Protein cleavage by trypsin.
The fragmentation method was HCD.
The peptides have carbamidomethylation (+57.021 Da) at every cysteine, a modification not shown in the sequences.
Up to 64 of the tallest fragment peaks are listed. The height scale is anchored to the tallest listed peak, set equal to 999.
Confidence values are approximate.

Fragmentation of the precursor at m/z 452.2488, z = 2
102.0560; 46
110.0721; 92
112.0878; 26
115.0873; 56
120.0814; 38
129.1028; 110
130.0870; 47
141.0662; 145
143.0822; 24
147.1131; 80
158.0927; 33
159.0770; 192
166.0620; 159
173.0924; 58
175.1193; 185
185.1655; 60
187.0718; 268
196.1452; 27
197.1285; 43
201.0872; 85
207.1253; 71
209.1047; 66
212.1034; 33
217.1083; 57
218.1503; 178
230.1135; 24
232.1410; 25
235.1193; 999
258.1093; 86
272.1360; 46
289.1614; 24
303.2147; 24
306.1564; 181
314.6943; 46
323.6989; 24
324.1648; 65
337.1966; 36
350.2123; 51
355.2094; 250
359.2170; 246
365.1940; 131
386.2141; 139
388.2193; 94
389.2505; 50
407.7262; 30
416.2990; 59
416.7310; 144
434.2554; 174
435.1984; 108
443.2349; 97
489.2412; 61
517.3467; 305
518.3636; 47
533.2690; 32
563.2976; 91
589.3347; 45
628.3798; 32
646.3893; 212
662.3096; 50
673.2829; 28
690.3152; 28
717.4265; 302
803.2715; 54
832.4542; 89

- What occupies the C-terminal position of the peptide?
  Lysine (K).

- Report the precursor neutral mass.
  Multiplying (m/z − 1.00728) by 2 gives a neutral mass of 902.483 Da.

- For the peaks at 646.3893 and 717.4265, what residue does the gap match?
  Difference 71.0372, in line with alanine (A) (residue mass 71.0371).

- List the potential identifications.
  ADAETLRK
Confidence in the match: 99%

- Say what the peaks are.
  147.1131 = y1, 303.2147 = y2, 416.2990 = y3, 517.3467 = y4, 646.3893 = y5, 323.6989 = y5(2+), 717.4265 = y6, 359.2170 = y6(2+), 832.4542 = y7, 416.7310 = y7(2+), 187.0718 = b2, 258.1093 = b3, 129.1028 = y1-H2O, 130.0870 = y1-NH3, 628.3798 = y5-H2O, 314.6943 = y5-H2O(2+), 350.2123 = y6-H2O(2+), 407.7262 = y7-H2O(2+), 159.0770 = a2, 230.1135 = a3, 102.0560 = Imm-E, 112.0878 = Imm-R-NH3

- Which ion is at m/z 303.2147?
  Ion y2 is the peak at m/z 303.2147: the last 2 residues (RK), charge 1+.